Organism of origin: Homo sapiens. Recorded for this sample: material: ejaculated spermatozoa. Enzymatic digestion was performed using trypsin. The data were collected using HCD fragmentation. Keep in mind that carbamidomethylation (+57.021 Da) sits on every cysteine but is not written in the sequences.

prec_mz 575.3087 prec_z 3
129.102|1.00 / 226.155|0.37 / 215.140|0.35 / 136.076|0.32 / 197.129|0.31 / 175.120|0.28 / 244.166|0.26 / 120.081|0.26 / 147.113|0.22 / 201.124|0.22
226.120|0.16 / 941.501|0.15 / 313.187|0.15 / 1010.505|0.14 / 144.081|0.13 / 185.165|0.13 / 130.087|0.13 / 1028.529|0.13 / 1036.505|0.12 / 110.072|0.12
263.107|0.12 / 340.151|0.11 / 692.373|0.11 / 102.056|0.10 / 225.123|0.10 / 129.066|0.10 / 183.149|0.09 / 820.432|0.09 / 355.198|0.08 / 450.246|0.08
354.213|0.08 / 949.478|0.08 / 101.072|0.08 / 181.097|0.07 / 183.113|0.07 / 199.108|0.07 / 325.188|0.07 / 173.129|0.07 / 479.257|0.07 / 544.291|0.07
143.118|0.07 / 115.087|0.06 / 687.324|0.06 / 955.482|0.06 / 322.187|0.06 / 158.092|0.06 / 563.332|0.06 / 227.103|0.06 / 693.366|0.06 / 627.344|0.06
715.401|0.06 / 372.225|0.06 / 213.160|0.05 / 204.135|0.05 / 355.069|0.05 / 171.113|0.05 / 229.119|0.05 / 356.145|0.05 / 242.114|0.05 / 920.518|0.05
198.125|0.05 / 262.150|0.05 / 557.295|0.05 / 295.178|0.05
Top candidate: EIDIPKSPEETIQPK, 99%
Elemental formula: C76H126N18O27
Calculated monoisotopic mass: 1722.9040 Da
Protein match: Thioredoxin domain-containing protein 2 (TXNDC2, Q86VQ3)
Location: 401-415
Organism: Homo sapiens
Stretches of unproven order: E1-I4, P5-K6, P8-E9, E10-I12
Labelled peaks:
imm Q	101.072
a1	102.056
y1-18	129.102
y1-17	130.087
y1	147.113
a2	215.140
b2-18	225.123
y2-18	226.155
y2	244.166
internal PKS-18	295.178
internal PKS	313.187
b3-18	340.151
y3-18	354.213
y3-17	355.198
internal PEE	356.145
y3	372.225
y11^2	627.344
y6	715.401
y8	941.501
y9	1028.529